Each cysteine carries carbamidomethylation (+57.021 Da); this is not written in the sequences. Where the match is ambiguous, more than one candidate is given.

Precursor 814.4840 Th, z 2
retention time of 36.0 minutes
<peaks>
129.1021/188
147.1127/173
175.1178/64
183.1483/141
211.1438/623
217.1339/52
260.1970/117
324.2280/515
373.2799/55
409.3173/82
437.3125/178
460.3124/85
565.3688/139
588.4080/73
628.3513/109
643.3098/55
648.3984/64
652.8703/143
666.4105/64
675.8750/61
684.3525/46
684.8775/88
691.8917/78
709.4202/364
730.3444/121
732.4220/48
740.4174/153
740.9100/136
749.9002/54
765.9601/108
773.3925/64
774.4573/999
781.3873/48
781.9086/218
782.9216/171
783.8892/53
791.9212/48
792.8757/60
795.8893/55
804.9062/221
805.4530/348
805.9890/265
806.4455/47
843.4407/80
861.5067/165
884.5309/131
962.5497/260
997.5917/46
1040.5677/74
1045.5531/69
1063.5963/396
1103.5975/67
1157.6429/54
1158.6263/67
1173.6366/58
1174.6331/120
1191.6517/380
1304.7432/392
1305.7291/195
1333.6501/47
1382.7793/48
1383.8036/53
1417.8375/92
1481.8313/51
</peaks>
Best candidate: PLILQTTSGEKSLIK [firm]
Mods: none
Mass error: -1.3 ppm
Precursor neutral mass: 1626.953 Da
Residues the ladder does not order: S8-E10
Assigned peaks:
129.1021	y(1)-H2O
147.1127	y(1)
183.1483	a(2)
211.1438	b(2)
260.1970	y(2)
324.2280	b(3)
373.2799	y(3)
409.3173	a(4)
437.3125	b(4)
460.3124	y(4)
565.3688	b(5)
588.4080	y(5)
628.3513	b(12)++
648.3984	b(6)-H2O
652.8703	y(12)++
666.4105	b(6)
675.8750	b(13)-H2O++
684.8775	b(13)++
709.4202	y(13)++
732.4220	b(14)-H2O++
765.9601	y(14)++
861.5067	y(8)
962.5497	y(9)
1040.5677	b(10)
1063.5963	y(10)
1173.6366	y(11)-H2O
1174.6331	y(11)-NH3
1191.6517	y(11)
1304.7432	y(12)
1417.8375	y(13)
1481.8313	b(14)

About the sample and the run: Recorded for this sample: run type: standard. The spectra were recorded with HCD fragmentation. The peptides are synthetic standards.